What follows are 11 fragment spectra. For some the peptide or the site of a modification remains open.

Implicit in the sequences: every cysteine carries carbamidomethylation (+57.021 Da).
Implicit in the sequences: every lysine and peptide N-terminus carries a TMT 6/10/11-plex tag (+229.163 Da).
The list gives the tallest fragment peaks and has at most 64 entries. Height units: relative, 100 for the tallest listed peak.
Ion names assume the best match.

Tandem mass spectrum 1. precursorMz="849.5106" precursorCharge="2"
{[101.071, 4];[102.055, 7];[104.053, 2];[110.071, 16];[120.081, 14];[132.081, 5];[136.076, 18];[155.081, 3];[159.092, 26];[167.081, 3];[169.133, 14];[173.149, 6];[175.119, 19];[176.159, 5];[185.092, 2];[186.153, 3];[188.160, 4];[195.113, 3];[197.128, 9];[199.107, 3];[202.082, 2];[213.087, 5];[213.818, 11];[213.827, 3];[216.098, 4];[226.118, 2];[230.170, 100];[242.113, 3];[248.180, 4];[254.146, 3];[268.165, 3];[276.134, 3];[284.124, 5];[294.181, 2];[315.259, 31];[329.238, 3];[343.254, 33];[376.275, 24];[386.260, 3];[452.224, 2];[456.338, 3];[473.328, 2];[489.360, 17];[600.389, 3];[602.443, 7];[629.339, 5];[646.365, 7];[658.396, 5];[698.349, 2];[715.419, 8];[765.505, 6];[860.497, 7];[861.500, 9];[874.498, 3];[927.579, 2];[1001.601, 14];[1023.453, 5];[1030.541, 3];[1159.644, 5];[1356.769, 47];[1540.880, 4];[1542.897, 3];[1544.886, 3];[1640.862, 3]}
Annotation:
- 175.12: y1
- 646.37: y5
- 860.50: y7
- 1159.64: y10
- 343.25: b1
- 629.34: y5-NH3
- 315.26: a1
- 268.17: int. PVA
- 101.07: Imm-Q
- 120.08: Imm-F
- 230.17: tag ion
Top hit: IPVALDTIPVFQR (about even, 60%) / anything else (about even, 40%)

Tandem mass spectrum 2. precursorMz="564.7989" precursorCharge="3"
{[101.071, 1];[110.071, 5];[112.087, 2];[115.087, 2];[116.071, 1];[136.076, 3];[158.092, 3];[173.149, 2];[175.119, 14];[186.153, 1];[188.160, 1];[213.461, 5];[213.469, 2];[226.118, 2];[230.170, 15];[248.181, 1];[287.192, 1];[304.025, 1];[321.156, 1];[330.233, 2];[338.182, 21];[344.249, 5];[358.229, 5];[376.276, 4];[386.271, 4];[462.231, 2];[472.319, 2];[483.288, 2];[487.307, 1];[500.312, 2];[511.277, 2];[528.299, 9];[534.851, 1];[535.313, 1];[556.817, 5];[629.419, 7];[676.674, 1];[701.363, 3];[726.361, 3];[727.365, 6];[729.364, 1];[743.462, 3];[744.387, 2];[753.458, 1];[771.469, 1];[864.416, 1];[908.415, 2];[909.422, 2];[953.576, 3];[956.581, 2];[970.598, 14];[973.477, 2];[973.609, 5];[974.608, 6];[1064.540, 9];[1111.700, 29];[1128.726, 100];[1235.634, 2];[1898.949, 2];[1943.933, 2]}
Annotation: no ion series assigned
Top hit: unknown

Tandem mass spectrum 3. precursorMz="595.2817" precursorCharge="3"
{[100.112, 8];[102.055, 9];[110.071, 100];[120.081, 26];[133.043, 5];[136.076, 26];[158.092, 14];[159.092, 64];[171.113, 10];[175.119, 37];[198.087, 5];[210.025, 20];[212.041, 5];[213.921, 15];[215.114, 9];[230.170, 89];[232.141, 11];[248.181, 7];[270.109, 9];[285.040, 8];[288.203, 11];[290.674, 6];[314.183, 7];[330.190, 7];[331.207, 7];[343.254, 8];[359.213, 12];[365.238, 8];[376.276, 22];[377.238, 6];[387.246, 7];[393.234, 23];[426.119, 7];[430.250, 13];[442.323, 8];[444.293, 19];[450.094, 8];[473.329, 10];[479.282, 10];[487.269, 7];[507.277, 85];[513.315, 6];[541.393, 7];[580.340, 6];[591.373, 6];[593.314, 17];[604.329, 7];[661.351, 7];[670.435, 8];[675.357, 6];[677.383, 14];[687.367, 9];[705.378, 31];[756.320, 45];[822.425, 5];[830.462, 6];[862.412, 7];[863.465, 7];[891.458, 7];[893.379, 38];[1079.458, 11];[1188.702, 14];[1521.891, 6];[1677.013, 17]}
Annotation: no ion series assigned
Top hit: no reliable match

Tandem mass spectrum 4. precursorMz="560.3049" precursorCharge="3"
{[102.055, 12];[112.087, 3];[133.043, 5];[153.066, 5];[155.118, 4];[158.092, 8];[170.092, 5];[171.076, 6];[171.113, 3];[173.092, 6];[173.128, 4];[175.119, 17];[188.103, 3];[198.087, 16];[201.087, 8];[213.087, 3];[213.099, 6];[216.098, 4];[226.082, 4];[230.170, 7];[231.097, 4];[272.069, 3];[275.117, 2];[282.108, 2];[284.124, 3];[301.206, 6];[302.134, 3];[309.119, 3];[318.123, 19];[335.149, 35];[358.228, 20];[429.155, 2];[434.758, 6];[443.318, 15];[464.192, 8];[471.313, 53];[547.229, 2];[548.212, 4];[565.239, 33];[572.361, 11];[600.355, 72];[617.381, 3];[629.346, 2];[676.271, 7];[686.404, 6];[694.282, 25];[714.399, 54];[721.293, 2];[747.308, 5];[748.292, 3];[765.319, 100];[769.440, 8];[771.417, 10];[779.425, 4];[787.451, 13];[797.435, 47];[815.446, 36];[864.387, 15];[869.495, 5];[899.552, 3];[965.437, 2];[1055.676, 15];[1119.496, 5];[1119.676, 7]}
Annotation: no ion series assigned
Top hit: unassigned

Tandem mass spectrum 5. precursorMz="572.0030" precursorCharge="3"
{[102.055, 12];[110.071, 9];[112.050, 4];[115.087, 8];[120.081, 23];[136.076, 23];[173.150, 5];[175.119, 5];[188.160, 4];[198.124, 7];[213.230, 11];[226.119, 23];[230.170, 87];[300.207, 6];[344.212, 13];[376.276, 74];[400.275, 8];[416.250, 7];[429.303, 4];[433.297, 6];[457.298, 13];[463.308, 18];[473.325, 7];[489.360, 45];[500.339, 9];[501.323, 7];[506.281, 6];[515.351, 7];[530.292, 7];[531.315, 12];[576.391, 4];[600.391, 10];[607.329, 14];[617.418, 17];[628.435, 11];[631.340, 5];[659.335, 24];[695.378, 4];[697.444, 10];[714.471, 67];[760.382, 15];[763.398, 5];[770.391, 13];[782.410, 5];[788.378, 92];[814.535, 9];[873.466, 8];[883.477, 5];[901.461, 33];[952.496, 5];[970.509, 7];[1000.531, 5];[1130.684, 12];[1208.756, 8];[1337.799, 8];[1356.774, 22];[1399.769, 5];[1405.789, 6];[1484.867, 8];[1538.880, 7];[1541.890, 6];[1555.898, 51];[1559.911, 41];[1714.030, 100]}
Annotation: no ion series assigned
Top hit: unassigned

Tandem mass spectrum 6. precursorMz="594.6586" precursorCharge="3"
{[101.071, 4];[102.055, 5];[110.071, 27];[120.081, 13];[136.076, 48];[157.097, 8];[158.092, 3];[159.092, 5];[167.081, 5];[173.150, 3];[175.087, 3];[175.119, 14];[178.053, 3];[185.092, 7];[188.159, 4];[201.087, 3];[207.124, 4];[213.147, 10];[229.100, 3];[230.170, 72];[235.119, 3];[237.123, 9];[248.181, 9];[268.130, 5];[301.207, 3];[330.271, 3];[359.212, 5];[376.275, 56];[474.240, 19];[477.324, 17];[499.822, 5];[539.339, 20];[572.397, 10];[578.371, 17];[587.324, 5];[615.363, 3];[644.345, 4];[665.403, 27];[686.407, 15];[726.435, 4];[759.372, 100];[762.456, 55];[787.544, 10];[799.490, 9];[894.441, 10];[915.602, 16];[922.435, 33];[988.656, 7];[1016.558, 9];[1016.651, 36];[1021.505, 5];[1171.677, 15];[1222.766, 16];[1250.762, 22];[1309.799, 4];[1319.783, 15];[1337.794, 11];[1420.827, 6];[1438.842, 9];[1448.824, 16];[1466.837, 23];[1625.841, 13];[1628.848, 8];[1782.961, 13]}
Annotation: no ion series assigned
Top hit: unidentified

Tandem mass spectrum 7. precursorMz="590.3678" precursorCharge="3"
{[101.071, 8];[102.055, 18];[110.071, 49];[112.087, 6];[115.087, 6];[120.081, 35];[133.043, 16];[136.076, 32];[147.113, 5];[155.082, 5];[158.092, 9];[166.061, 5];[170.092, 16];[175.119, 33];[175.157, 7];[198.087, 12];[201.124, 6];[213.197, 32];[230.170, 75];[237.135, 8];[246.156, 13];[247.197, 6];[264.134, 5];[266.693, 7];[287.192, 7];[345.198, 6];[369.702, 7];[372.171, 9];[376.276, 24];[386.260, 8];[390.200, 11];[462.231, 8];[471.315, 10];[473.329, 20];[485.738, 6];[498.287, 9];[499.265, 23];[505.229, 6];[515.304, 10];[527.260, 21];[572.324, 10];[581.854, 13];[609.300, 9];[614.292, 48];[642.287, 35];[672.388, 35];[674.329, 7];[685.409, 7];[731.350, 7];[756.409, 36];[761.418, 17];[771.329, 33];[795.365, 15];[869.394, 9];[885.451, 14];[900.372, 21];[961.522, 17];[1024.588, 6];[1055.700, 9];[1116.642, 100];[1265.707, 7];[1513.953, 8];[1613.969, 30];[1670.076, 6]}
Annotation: no ion series assigned
Top hit: not identified

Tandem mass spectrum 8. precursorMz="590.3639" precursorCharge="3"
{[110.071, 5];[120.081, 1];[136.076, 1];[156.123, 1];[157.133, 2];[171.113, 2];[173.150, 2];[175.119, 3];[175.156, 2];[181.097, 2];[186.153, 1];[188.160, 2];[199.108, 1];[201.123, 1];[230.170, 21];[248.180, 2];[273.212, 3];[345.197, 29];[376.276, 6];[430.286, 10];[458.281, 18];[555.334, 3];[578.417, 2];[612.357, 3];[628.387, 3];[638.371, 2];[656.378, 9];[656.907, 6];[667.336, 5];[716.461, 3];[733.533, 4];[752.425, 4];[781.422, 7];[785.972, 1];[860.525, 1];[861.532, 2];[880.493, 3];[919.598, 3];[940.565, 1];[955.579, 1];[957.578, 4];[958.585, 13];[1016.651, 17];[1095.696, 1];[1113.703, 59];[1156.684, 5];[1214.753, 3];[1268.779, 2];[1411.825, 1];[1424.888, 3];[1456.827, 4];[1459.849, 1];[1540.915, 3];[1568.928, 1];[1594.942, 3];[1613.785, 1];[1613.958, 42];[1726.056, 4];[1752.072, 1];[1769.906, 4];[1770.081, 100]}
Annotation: no ion series assigned
Top hit: none found

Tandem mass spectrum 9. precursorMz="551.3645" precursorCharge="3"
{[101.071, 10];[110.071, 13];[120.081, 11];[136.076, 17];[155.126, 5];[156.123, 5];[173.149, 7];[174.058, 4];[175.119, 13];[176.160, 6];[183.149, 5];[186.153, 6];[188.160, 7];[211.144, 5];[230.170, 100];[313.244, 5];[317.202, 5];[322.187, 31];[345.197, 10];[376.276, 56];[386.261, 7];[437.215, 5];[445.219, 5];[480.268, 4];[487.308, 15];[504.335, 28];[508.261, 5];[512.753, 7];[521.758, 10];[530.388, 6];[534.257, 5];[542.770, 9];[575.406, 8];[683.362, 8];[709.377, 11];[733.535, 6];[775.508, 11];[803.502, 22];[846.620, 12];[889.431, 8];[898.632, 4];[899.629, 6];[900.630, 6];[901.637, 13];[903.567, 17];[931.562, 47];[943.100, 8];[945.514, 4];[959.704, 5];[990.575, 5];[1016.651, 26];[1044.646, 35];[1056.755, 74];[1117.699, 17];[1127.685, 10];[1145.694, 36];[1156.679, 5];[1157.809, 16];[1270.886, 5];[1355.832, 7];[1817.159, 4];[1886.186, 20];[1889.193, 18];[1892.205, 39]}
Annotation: no ion series assigned
Top hit: unidentified

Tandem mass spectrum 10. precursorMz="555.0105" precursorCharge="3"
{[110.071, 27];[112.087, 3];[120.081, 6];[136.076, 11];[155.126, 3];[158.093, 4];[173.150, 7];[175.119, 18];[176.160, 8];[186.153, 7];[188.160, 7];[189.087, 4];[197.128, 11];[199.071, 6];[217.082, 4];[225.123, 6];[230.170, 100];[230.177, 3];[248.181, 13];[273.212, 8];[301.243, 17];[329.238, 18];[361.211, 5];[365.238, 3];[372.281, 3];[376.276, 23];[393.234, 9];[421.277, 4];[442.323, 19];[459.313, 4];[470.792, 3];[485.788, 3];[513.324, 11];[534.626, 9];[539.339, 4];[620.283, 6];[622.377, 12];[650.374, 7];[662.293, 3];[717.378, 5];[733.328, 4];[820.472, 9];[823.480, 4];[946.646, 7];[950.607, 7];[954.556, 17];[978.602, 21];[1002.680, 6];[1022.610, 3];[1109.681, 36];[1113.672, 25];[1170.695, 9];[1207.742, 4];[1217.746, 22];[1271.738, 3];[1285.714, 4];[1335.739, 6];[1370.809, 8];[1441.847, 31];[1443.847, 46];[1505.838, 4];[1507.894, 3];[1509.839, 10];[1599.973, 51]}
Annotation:
- 376.28: y1
- 946.65: y4
- 361.21: b1
- 717.38: b4
- 230.17: tag ion
Top hit: MLQDKVNK (less likely, 35%) / anything else (more likely than not, 65%)

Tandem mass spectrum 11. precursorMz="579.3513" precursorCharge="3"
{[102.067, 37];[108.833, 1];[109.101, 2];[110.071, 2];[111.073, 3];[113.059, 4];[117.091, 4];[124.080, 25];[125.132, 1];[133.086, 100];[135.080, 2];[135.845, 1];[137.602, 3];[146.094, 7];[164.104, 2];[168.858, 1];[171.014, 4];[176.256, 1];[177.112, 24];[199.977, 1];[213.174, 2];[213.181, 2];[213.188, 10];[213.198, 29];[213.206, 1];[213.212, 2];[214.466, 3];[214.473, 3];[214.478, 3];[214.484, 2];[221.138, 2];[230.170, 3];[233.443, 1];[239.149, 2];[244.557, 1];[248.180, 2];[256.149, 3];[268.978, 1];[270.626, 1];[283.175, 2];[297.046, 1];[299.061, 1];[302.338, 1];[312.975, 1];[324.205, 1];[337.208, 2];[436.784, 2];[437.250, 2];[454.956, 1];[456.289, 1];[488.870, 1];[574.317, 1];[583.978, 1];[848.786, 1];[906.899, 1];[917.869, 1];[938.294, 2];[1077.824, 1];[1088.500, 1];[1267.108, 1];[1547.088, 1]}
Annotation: no ion series assigned
Top hit: unidentified

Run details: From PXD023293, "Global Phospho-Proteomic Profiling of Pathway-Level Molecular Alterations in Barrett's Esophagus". This one is from Homo sapiens. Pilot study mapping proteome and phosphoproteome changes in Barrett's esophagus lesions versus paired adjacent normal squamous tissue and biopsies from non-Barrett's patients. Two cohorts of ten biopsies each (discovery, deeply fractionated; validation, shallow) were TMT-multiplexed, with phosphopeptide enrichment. Protease: trypsin. Recorded on Q Exactive HF-X. Charge deconvolution was applied to those fragments whose charge was readable.